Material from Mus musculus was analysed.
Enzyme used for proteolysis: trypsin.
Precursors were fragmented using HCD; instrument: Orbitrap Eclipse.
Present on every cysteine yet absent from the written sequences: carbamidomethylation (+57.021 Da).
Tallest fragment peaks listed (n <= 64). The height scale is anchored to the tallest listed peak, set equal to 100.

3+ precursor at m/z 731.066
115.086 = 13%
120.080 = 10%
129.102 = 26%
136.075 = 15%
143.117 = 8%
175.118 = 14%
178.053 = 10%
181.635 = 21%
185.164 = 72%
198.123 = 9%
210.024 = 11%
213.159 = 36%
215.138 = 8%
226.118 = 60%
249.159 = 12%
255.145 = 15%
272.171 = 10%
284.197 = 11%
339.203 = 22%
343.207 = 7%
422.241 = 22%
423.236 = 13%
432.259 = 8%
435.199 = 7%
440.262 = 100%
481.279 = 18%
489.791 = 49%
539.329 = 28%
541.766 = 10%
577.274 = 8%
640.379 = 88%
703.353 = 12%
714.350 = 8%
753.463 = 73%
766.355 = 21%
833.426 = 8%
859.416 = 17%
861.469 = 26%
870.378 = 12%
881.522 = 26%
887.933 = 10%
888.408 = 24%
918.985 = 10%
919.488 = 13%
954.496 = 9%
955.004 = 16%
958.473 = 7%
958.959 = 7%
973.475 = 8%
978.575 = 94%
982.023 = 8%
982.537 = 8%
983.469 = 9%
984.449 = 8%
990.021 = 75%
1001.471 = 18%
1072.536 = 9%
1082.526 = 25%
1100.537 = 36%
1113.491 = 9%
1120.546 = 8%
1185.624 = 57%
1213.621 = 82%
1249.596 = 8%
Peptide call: LVAADNRDTGSLPQLTVPAPR [99%]
Calculated mass: 2190.1757 Da | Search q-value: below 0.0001 | Stretches of unproven order: L1-V2, N6-S11
Annotated peaks:
115.086 = 13% [?]
120.080 = 10% [?]
129.102 = 26% [?]
136.075 = 15% [?]
143.117 = 8% [?]
175.118 = 14% [y1]
178.053 = 10% [?]
181.635 = 21% [?]
185.164 = 72% [a2]
198.123 = 9% [internal-PQ-28]
210.024 = 11% [?]
213.159 = 36% [b2]
215.138 = 8% [internal-LT]
226.118 = 60% [internal-PQ]
249.159 = 12% [?]
255.145 = 15% [y2-17]
272.171 = 10% [y2]
284.197 = 11% [b3]
339.203 = 22% [internal-LPQ]
343.207 = 7% [y3]
422.241 = 22% [?]
423.236 = 13% [y4-17]
432.259 = 8% [y8-18^2]
435.199 = 7% [?]
440.262 = 100% [y4]
481.279 = 18% [y9-17^2]
489.791 = 49% [y9^2]
539.329 = 28% [y5]
541.766 = 10% [b11-18^2]
577.274 = 8% [?]
640.379 = 88% [y6]
703.353 = 12% [?]
714.350 = 8% [?]
753.463 = 73% [y7]
766.355 = 21% [?]
833.426 = 8% [?]
859.416 = 17% [?]
861.469 = 26% [y16^2]
870.378 = 12% [?]
881.522 = 26% [y8]
887.933 = 10% [?]
888.408 = 24% [?]
918.985 = 10% [y17^2]
919.488 = 13% [y17^2 13C]
954.496 = 9% [y18^2]
955.004 = 16% [y18^2 13C]
958.473 = 7% [?]
958.959 = 7% [?]
973.475 = 8% [?]
978.575 = 94% [y9]
982.023 = 8% [?]
982.537 = 8% [?]
983.469 = 9% [?]
984.449 = 8% [?]
990.021 = 75% [y19^2]
1001.471 = 18% [?]
1072.536 = 9% [a11]
1082.526 = 25% [b11-18]
1100.537 = 36% [b11]
1113.491 = 9% [?]
1120.546 = 8% [?]
1185.624 = 57% [a12]
1213.621 = 82% [b12]
1249.596 = 8% [?]